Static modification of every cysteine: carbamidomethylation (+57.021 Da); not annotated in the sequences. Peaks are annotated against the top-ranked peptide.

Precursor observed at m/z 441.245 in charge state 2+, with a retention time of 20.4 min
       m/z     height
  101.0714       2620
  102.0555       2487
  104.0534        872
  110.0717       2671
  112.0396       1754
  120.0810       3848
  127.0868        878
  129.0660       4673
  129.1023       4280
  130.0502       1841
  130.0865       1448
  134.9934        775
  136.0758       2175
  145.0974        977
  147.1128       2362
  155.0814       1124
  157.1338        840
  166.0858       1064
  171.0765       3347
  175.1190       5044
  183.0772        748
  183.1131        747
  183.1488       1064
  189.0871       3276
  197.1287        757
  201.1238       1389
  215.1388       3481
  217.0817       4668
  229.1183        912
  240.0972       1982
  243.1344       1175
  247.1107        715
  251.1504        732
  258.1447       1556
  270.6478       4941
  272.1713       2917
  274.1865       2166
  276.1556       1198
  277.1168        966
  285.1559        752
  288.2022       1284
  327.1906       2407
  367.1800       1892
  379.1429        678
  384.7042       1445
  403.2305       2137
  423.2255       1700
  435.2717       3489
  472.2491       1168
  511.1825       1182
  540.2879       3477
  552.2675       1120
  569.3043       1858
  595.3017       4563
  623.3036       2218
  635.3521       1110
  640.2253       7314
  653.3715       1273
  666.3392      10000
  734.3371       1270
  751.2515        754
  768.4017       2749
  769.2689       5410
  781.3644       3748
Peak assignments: 175.1190 -> y1, 288.2022 -> y2, 653.3715 -> y5, 327.1906 -> y5^2, 229.1183 -> b2, 102.0555 -> a1, 201.1238 -> a2, 110.0717 -> Imm-H
Best match: EVHDIIR (0.35); alternatively something else (0.65)

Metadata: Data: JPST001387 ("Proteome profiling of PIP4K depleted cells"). Source organism: Homo sapiens. Experimental condition: strain: U2OS; material: cells. The protease used was trypsin. Data were collected on Q Exactive.